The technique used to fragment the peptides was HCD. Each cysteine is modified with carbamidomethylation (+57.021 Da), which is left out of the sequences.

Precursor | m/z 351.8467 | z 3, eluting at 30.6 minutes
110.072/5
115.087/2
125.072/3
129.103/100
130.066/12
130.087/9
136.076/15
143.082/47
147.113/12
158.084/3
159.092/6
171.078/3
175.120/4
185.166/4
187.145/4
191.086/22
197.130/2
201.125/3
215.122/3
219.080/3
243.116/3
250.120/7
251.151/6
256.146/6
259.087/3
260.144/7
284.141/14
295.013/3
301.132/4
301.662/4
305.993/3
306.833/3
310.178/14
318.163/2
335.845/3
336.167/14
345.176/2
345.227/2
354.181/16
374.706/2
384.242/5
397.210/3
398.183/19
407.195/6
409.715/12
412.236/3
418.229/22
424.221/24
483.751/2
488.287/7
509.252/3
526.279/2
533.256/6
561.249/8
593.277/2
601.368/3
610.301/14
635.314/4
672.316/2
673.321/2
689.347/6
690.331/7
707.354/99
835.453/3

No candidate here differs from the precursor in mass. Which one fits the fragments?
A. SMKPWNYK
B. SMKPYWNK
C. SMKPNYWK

Candidate A: SMKPWNYK. Matching the b and y ions to the spectrum gives 10 for A, 8 for B and 8 for C.

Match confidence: 99%
Assigned peaks:
129.103,y1-H2O
707.354,y5
424.221,y3
191.086,a2
418.229,y6 2+
398.183,internal PWN
354.181,y5 2+
136.076,imm Y
310.178,y2
610.301,y4
284.141,internal PW
147.113,y1
409.715,y6-NH3 2+
130.087,y1-NH3
561.249,internal PWNY
690.331,y5-NH3
260.144,internal MK
159.092,imm W
407.195,y3-NH3
256.146,internal PW-CO
301.132,internal WN
219.080,b2
412.236,internal KPW
835.453,y6
483.751,y7 2+
593.277,y4-NH3
526.279,internal KPWN